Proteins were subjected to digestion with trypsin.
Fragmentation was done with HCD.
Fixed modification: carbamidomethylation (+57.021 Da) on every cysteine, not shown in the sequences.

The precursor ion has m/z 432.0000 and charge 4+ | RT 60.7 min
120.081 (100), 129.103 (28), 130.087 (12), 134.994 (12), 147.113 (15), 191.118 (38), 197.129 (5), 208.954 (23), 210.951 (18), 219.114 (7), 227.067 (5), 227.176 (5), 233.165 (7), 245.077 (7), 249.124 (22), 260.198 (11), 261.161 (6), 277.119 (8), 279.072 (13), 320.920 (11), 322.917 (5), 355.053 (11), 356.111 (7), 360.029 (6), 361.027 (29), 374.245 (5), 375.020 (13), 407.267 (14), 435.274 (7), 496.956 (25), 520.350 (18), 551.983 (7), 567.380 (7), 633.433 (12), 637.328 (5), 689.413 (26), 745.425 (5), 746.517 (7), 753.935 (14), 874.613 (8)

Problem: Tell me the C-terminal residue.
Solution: K (lysine).

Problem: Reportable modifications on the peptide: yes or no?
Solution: No, none to report.

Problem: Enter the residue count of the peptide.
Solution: Peptide length = 14 residues.

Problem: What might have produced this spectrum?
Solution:
  AFEDEMKKLLLFLK (99%)

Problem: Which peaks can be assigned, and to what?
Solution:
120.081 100 immonium F
129.103 28 y1-H2O
130.087 12 y1-NH3
134.994 12 ?
147.113 15 y1
191.118 38 a2
197.129 5 ?
208.954 23 ?
210.951 18 ?
219.114 7 b2
227.067 5 int ED-H2O
227.176 5 int LL
233.165 7 int LF-CO
245.077 7 int ED
249.124 22 int FE-CO
260.198 11 y2
261.161 6 int LF
277.119 8 int FE
279.072 13 ?
320.920 11 ?
322.917 5 ?
355.053 11 ?
356.111 7 ?
360.029 6 ?
361.027 29 ?
374.245 5 int LLF
375.020 13 ?
407.267 14 y3
435.274 7 ?
496.956 25 ?
520.350 18 y4
551.983 7 y13+++
567.380 7 y9++
633.433 12 y5
637.328 5 ?
689.413 26 y11++
745.425 5 y12-NH3++
746.517 7 y6
753.935 14 y12++
874.613 8 y7

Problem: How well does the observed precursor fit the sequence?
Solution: Theoretical m/z 431.9968; mass error +7.3 ppm.

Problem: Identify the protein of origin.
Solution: eIF5-mimic protein 1 (BZW2, Q9Y6E2), residues 128 to 141.

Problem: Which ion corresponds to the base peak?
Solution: The ion at m/z 120.081 is immonium F, corresponding to the immonium ion of phenylalanine.

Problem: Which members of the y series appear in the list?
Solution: y1, y2, y3, y4, y5, y6, y7, y9, y11, y12 and y13.